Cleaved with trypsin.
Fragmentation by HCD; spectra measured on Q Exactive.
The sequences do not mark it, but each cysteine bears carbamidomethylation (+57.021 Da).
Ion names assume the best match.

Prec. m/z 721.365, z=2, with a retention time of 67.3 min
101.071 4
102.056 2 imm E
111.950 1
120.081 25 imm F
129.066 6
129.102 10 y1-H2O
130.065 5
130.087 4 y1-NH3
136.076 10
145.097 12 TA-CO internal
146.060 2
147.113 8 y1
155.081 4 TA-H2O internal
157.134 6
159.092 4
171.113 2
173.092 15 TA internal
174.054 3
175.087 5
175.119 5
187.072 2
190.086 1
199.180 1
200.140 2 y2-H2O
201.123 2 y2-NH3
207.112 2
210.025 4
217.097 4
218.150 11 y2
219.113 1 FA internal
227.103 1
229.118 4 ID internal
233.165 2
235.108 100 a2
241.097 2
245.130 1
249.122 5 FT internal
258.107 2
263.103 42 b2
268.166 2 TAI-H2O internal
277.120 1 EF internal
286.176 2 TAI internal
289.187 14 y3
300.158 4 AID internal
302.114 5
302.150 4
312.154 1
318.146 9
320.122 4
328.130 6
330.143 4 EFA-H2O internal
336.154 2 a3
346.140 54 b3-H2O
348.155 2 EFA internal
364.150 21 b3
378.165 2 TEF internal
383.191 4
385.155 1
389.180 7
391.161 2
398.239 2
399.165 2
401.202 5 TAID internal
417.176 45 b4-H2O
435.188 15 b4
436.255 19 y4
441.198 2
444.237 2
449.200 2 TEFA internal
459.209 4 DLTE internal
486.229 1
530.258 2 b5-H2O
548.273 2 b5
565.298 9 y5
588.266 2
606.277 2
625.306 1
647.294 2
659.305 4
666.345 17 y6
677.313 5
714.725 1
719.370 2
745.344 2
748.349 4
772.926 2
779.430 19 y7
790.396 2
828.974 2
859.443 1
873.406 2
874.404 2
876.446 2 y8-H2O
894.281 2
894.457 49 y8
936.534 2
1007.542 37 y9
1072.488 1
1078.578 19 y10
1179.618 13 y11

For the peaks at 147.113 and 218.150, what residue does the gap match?
The peaks are 71.037 apart, matching alanine (A) with residue mass 71.037.

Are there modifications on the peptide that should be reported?
None.

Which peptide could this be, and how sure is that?
DFTAIDLTEFAAK [0.99]

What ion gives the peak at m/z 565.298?
m/z 565.298 corresponds to y5, i.e. the last 5 residues (EFAAK), charge 1+.

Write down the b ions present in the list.
b2, b3, b4 and b5.

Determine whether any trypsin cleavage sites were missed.
No missed cleavages.